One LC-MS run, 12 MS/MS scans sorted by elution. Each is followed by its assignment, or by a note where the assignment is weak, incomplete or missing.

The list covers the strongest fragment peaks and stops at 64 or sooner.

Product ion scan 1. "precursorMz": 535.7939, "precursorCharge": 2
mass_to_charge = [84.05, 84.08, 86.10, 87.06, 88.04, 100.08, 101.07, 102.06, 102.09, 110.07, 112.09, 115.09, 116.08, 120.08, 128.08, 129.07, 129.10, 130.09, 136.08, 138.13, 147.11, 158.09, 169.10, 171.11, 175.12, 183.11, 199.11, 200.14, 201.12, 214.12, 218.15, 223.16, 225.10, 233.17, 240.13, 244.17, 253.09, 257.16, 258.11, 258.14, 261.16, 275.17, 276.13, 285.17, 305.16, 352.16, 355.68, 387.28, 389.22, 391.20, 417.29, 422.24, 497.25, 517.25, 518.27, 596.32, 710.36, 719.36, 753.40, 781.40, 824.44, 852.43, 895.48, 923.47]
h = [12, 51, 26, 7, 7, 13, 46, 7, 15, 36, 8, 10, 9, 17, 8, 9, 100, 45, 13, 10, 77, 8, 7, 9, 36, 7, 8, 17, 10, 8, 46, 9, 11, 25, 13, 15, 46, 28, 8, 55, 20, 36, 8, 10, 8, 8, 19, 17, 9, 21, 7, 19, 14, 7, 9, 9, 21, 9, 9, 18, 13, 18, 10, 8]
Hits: {"GARPDVNAAAK selected as M+1": "secure, 99%"}
Modified residues: none
Share of listed intensity explained: 49%
Assignments:
| m/z | ion |
|---|---|
| 147.11 | y1 |
| 218.15 | y2 |
| 129.07 | b2 |
| 285.17 | b3 |
| 497.25 | b5 |
| 596.32 | b6 |
| 710.36 | b7 |
| 355.68 | b7 2+ |
| 781.40 | b8 |
| 391.20 | b8 2+ |
| 852.43 | b9 |
| 923.47 | b10 |
| 129.10 | y1-H2O |
| 130.09 | y1-NH3 |
| 200.14 | y2-H2O |
| 201.12 | y2-NH3 |
| 101.07 | a2 |
| 753.40 | a8 |
| 824.44 | a9 |
| 895.48 | a10 |
| 214.12 | int(AAA) |
| 84.08 | imm K-NH3 |
| 87.06 | imm N |
| 88.04 | imm D |
| 112.09 | imm R-NH3 |

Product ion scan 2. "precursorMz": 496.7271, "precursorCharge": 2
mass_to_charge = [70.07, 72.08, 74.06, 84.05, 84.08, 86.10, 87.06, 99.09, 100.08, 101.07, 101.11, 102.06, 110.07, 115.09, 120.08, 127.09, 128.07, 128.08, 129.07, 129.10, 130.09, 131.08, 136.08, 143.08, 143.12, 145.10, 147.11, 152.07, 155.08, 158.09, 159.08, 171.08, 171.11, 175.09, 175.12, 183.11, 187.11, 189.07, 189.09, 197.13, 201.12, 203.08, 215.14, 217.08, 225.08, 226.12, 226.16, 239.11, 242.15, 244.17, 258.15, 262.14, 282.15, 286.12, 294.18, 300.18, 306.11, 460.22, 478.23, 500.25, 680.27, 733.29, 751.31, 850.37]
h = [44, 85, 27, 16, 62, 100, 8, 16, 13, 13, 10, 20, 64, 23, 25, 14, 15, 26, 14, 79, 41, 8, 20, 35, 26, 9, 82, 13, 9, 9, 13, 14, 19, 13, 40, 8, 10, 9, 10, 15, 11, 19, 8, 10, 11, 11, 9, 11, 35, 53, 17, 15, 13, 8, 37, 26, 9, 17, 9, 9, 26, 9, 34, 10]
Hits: {"AAVATEN(deam)C(cam)R": "probable, 85%"}
Modified residues: deamidation on N7 and carbamidomethylation on C8
Share of listed intensity explained: 25%
Assignments:
| m/z | ion |
|---|---|
| 175.12 | y1 |
| 680.27 | y5 |
| 751.31 | y6 |
| 850.37 | y7 |
| 143.08 | b2 |
| 242.15 | b3 |
| 158.09 | y1-NH3 |
| 733.29 | y6-H2O |
| 115.09 | a2 |
| 72.08 | imm V |
| 74.06 | imm T |
| 84.05 | imm E-H2O |
| 102.06 | imm E |

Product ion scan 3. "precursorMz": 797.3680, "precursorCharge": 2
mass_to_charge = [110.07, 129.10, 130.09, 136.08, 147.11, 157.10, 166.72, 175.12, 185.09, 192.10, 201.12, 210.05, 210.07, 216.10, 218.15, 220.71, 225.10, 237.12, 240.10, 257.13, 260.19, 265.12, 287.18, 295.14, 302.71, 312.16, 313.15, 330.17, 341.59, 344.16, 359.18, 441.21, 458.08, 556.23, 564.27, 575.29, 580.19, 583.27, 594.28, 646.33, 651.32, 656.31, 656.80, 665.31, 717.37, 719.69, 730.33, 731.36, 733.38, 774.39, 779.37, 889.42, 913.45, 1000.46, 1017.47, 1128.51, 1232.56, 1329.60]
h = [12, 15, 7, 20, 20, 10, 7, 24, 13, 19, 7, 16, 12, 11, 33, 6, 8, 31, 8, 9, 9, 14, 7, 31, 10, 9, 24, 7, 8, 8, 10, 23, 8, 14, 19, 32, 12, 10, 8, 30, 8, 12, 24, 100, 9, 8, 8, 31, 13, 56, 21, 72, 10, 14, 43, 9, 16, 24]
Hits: {"YTPSQQN(deam)GAAGSQQR": "secure, 99%"}
Modified residues: deamidation on N7
Share of listed intensity explained: 65%
Assignments:
| m/z | ion |
|---|---|
| 175.12 | y1 |
| 575.29 | y5 |
| 646.33 | y6 |
| 717.37 | y7 |
| 359.18 | y7 2+ |
| 774.39 | y8 |
| 889.42 | y9 |
| 1017.47 | y10 |
| 1232.56 | y12 |
| 1329.60 | y13 |
| 665.31 | y13 2+ |
| 265.12 | b2 |
| 1000.46 | y10-NH3 |
| 1128.51 | y11-NH3 |
| 564.27 | y11-H2O 2+ |
| 656.31 | y13-H2O 2+ |
| 656.80 | y13-NH3 2+ |
| 344.16 | b3-H2O |
| 237.12 | a2 |
| 157.10 | int(PS-CO) |
| 185.09 | int(PS) |
| 216.10 | int(SQ) |
| 257.13 | int(QQ) |
| 295.14 | int(PSQ-H2O) |
| 313.15 | int(PSQ) |
| 441.21 | int(PSQQ) |
| 136.08 | imm Y |

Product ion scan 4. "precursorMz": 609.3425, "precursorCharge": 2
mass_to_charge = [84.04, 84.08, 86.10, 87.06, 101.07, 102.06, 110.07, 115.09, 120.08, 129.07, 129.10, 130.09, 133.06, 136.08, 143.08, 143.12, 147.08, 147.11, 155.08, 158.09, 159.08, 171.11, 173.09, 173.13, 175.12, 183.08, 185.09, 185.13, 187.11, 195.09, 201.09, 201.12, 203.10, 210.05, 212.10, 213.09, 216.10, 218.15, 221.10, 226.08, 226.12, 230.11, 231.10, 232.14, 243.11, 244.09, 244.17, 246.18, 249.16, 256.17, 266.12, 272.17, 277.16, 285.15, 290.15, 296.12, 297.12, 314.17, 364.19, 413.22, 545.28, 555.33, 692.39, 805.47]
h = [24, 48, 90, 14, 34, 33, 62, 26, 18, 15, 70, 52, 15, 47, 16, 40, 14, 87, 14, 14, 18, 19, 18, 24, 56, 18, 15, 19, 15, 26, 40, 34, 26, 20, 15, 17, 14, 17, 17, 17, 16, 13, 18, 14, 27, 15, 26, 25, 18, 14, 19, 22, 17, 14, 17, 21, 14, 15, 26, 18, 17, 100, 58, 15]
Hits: {"GINQLHPK(cm)PR": "favoured, 75%"}
Assignments:
| m/z | ion |
|---|---|
| 175.12 | y1 |
| 272.17 | y2 |
| 555.33 | y4 |
| 692.39 | y5 |
| 805.47 | y6 |
| 171.11 | b2 |
| 285.15 | b3 |
| 413.22 | b4 |
| 158.09 | y1-NH3 |
| 143.12 | a2 |
| 84.04 | imm Q-NH3 |
| 86.10 | imm L/I |
| 87.06 | imm N |
| 101.07 | imm Q |
| 110.07 | imm H |

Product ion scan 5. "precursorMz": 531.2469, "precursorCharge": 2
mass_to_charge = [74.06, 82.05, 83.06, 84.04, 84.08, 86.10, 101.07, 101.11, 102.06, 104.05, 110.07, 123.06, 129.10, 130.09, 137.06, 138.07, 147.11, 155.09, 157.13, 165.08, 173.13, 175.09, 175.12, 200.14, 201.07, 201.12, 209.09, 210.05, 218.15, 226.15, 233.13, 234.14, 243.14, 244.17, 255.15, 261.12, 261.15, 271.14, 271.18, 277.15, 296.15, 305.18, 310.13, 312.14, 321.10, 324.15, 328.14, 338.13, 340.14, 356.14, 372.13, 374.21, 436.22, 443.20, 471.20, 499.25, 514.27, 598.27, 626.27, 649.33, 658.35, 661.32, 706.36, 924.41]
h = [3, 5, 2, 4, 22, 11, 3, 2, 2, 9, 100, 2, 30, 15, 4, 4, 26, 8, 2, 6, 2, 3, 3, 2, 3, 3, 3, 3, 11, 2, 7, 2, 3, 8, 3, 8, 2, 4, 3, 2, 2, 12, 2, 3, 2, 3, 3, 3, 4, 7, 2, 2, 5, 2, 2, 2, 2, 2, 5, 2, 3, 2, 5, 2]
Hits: {"HW(diox)GGGVMSAK": "probable, 90%"}
Modified residues: dioxidation on W2
Share of listed intensity explained: 64%
Assignments:
| m/z | ion |
|---|---|
| 147.11 | y1 |
| 218.15 | y2 |
| 305.18 | y3 |
| 436.22 | y4 |
| 649.33 | y7 |
| 706.36 | y8 |
| 356.14 | b2 |
| 626.27 | b6 |
| 129.10 | y1-H2O |
| 130.09 | y1-NH3 |
| 200.14 | y2-H2O |
| 201.12 | y2-NH3 |
| 338.13 | b2-H2O |
| 328.14 | a2 |
| 598.27 | a6 |
| 271.14 | int(GGGV) |
| 84.08 | imm K-NH3 |
| 101.11 | imm K |
| 104.05 | imm M |
| 110.07 | imm H |

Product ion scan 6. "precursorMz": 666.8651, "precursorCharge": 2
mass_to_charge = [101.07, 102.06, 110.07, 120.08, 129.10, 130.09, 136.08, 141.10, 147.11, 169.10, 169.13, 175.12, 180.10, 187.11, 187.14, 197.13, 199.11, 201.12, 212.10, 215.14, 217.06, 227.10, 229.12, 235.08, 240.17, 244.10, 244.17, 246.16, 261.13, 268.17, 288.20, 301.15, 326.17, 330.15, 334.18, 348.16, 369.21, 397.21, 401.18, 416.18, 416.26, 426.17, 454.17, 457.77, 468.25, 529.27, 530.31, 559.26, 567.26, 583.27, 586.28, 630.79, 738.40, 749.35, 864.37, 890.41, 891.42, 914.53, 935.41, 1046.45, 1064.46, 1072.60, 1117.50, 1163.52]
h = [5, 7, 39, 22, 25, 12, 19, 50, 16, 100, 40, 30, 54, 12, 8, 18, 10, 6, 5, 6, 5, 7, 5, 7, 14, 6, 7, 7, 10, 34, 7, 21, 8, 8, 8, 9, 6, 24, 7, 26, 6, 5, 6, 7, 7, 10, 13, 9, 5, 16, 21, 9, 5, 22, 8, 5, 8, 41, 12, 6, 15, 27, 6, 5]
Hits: {"IM(ox)SAPLTK(cm)ELR": "outside chance, 35%"}
Assignments:
| m/z | ion |
|---|---|
| 175.12 | y1 |
| 288.20 | y2 |
| 914.53 | y7 |
| 457.77 | y7 2+ |
| 1072.60 | y9 |
| 261.13 | b2 |
| 348.16 | b3 |
| 197.13 | b2-CH4SO |
| 330.15 | b3-H2O |
| 401.18 | b4-H2O |
| 102.06 | imm E |

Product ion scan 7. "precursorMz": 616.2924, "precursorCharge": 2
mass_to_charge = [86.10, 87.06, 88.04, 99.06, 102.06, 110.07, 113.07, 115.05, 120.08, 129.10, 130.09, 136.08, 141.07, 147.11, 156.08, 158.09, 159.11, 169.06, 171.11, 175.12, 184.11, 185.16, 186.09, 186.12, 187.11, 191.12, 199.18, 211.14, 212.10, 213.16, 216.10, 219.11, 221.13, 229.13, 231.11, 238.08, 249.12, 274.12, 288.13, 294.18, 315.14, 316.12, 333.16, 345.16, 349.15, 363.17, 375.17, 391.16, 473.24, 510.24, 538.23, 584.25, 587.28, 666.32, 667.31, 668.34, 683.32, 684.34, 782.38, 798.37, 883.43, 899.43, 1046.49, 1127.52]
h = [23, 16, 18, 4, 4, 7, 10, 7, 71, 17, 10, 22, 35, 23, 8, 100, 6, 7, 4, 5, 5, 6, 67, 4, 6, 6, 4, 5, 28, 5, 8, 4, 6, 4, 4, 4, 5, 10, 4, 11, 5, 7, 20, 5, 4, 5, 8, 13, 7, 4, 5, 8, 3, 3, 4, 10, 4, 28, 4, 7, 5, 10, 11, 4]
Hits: no peptide assigned

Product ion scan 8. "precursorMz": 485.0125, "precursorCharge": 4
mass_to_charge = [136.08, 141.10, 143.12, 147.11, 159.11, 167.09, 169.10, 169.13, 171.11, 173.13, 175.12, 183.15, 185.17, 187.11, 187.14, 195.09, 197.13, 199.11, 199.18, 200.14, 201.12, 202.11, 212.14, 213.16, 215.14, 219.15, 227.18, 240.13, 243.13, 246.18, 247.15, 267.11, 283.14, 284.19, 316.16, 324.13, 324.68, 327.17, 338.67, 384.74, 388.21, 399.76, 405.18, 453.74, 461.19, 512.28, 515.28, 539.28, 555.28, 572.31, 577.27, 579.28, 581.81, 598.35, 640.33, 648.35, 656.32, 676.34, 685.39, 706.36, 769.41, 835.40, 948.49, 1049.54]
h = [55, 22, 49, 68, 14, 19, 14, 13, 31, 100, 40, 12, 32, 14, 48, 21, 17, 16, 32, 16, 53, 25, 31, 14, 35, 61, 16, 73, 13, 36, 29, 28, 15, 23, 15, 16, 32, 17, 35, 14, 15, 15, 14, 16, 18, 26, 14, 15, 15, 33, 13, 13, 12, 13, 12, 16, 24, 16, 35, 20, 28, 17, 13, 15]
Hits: {"(+26)-VNLEGHVLTIEGHHEVK": "probable, 85%"}
Modified residues: an acetaldehyde adduct on the N-terminus
Share of listed intensity explained: 28%
Assignments:
| m/z | ion |
|---|---|
| 147.11 | y1 |
| 246.18 | y2 |
| 512.28 | y4 |
| 706.36 | y6 |
| 835.40 | y7 |
| 948.49 | y8 |
| 1049.54 | y9 |
| 581.81 | y10 2+ |
| 453.74 | y16 4+ |
| 240.13 | b2 |
| 539.28 | b5 |
| 676.34 | b6 |
| 338.67 | b6 2+ |
| 388.21 | b7 2+ |
| 212.14 | a2 |
| 648.35 | a6 |
| 324.13 | int(EGH) |
| 461.19 | int(EGHH) |

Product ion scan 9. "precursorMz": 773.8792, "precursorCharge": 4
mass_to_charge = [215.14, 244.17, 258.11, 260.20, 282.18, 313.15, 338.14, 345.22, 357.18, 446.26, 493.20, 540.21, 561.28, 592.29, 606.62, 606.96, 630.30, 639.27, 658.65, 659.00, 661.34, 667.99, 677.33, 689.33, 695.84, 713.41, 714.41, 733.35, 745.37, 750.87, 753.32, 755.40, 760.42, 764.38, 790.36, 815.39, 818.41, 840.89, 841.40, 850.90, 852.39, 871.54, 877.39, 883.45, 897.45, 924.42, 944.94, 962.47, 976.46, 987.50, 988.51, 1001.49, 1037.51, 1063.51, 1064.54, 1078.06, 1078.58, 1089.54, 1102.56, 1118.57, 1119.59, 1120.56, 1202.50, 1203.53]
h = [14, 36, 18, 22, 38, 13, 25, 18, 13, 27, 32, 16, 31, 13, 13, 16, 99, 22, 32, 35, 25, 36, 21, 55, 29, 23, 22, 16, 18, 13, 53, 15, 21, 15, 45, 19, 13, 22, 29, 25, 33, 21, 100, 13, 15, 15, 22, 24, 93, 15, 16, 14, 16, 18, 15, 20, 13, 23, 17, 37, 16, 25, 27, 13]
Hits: {"AHESDVNVISWNRHENLIVSGGDDGELK selected as M+2": "secure, 99%"}
Modified residues: none
Share of listed intensity explained: 41%
Assignments:
| m/z | ion |
|---|---|
| 260.20 | y2 |
| 446.26 | y4 |
| 733.35 | y7 |
| 790.36 | y8 |
| 877.39 | y9 |
| 976.46 | y10 |
| 1089.54 | y11 |
| 1063.51 | y19 2+ |
| 338.14 | b3 |
| 540.21 | b5 |
| 639.27 | b6 |
| 753.32 | b7 |
| 852.39 | b8 |
| 592.29 | b15 3+ |
| 944.94 | b16 2+ |
| 630.30 | b16 3+ |
| 1001.49 | b17 2+ |
| 667.99 | b17 3+ |
| 357.18 | int(ENL) |

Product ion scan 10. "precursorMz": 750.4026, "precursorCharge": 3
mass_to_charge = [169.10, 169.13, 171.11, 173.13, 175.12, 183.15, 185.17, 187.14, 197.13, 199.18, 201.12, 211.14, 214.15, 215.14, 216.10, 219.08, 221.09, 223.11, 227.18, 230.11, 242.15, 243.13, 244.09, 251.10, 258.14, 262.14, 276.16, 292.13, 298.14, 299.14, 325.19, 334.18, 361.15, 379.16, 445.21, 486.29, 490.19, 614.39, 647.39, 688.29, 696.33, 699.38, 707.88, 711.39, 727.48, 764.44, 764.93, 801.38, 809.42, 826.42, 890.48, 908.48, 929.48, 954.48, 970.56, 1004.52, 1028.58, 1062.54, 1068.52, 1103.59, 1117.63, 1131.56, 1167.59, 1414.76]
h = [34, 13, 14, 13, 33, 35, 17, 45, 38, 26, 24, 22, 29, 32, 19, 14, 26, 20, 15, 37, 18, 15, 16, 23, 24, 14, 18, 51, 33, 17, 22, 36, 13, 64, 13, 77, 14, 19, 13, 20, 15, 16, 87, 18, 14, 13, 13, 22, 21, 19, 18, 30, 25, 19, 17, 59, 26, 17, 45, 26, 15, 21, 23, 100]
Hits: {"ITQSYQIPAEFNELKPIEK selected as M+1": "secure, 99%"}
Modified residues: none
Share of listed intensity explained: 39%
Assignments:
| m/z | ion |
|---|---|
| 276.16 | y2 |
| 486.29 | y4 |
| 614.39 | y5 |
| 727.48 | y6 |
| 970.56 | y8 |
| 1117.63 | y9 |
| 1414.76 | y12 |
| 707.88 | y12 2+ |
| 215.14 | b2 |
| 1131.56 | b10 |
| 258.14 | y2-H2O |
| 699.38 | y12-NH3 2+ |
| 197.13 | b2-H2O |
| 325.19 | b3-H2O |
| 187.14 | a2 |
| 298.14 | int(PAE) |
| 361.15 | int(QSY-H2O) |
| 379.16 | int(QSY) |
| 445.21 | int(PAEF) |

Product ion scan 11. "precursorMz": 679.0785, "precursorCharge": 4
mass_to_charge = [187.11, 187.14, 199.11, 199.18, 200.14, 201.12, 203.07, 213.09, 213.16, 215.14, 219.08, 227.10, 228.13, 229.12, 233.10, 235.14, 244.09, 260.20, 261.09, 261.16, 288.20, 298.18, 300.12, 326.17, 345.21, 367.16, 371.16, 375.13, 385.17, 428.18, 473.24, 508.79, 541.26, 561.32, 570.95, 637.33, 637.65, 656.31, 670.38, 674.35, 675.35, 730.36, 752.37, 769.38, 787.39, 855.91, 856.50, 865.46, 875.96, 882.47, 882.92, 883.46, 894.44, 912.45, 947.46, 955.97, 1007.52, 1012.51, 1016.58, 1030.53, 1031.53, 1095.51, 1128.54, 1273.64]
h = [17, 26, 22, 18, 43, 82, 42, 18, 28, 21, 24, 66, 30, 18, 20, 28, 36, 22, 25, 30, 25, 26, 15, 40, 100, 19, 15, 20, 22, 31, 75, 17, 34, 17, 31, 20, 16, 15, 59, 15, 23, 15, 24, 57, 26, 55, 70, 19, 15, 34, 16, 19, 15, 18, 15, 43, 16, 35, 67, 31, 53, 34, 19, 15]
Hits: {"SDMENIISIHNAN(deam)NEEAWREVLK": "favoured, 75%", "SDMENIISIHN(deam)ANNEEAWREVLK": "outside chance, 10%"}
Assignments, taking the likeliest candidate:
| m/z | ion |
|---|---|
| 260.20 | y2 |
| 1273.64 | y10 |
| 637.33 | y10 2+ |
| 730.36 | y12 2+ |
| 787.39 | y13 2+ |
| 855.91 | y14 2+ |
| 570.95 | y14 3+ |
| 912.45 | y15 2+ |
| 955.97 | y16 2+ |
| 637.65 | y16 3+ |
| 1012.51 | y17 2+ |
| 675.35 | y17 3+ |
| 203.07 | b2 |
| 947.46 | y16-NH3 2+ |

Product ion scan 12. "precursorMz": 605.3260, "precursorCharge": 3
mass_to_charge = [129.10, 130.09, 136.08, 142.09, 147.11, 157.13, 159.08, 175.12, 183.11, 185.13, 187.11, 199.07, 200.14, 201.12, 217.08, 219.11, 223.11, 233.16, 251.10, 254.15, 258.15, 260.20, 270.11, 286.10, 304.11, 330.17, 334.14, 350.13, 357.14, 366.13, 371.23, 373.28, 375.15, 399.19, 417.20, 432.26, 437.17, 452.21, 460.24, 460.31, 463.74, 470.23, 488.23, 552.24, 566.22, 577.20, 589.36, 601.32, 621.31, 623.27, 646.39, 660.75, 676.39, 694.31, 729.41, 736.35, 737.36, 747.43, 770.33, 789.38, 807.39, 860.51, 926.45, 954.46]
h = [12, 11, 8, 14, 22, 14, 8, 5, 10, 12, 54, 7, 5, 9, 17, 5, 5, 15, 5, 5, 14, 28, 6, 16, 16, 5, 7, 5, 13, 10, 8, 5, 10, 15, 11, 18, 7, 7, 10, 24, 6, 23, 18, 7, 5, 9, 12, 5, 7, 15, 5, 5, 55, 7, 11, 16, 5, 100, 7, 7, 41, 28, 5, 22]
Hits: {"LAK(cm)SYDAFIASESLIK": "favoured, 75%"}
Assignments:
| m/z | ion |
|---|---|
| 147.11 | y1 |
| 260.20 | y2 |
| 373.28 | y3 |
| 460.31 | y4 |
| 589.36 | y5 |
| 676.39 | y6 |
| 747.43 | y7 |
| 860.51 | y8 |
| 185.13 | b2 |
| 371.23 | b3 |
| 736.35 | b6 |
| 807.39 | b7 |
| 954.46 | b8 |
| 129.10 | y1-H2O |
| 130.09 | y1-NH3 |
| 729.41 | y7-H2O |
| 789.38 | b7-H2O |
| 157.13 | a2 |
| 159.08 | int(AS) |
| 183.11 | int(SL-H2O) |
| 199.07 | int(SE-H2O) |
| 201.12 | int(SL) |
| 217.08 | int(SE) |
| 219.11 | int(AF) |
| 223.11 | int(SY-CO) |
| 251.10 | int(SY) |
| 258.15 | int(AK(cm)) |
| 286.10 | int(SES-H2O) |
| 304.11 | int(SES) |
| 330.17 | int(ESL) |
| 334.14 | int(DAF) |
| 350.13 | int(YDA) |
| 366.13 | int(SYD) |
| 375.15 | int(ASES) |
| 417.20 | int(SESL) |
| 437.17 | int(SYDA) |
| 552.24 | int(K(cm)SYD) |
| 136.08 | imm Y |

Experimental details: The study covers Caenorhabditis elegans and Homo sapiens. The sample was digested using trypsin. Note that the data were acquired on Q Exactive HF with HCD fragmentation.